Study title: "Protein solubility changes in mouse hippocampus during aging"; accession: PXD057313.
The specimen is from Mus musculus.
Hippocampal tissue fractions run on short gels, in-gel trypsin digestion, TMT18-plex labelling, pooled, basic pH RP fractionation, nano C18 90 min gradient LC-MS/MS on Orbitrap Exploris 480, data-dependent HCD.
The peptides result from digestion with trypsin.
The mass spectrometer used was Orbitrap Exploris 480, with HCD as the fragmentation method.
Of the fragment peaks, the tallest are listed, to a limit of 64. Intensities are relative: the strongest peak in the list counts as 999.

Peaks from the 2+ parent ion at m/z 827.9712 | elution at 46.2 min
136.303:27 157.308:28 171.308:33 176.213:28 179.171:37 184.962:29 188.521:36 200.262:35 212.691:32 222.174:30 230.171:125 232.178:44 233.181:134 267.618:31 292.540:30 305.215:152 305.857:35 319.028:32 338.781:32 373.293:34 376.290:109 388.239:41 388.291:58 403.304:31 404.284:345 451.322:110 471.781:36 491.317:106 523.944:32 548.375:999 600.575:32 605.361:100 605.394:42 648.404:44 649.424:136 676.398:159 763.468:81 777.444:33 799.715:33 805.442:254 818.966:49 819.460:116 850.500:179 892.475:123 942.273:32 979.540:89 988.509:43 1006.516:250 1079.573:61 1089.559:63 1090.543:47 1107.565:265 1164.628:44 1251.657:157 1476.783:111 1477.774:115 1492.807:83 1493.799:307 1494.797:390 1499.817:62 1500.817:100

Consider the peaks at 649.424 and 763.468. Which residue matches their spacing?
That is a gap of 114.044, so it matches asparagine (N) (residue mass 114.043).

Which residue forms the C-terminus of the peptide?
K = lysine.

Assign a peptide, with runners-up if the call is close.
[TMTpro]-VSNAESNTPK[TMTpro] (confidence 0.99)

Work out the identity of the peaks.
305.215,intact tag
376.290,a1+
404.284,b1+
451.322,y1+
491.317,b2+
548.375,y2+
605.361,b3+
648.404,a4+
649.424,y3+
676.398,b4+
763.468,y4+
777.444,a5+
805.442,b5+
818.966,parent-H2O++
819.460,parent-NH3++
850.500,y5+
892.475,b6+
979.540,y6+
988.509,b7-H2O+
1006.516,b7+
1079.573,a8+
1089.559,b8-H2O+
1090.543,b8-NH3+
1107.565,b8+
1164.628,y8+
1251.657,y9+

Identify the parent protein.
Fibroblast growth factor receptor substrate 2 (Frs2, Q8C180), residues 220 to 229.

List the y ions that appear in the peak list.
y1, y2, y3, y4, y5, y6, y8 and y9.

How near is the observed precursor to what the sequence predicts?
The calculated m/z equals 827.9664; accordingly, the error equals +5.8 ppm.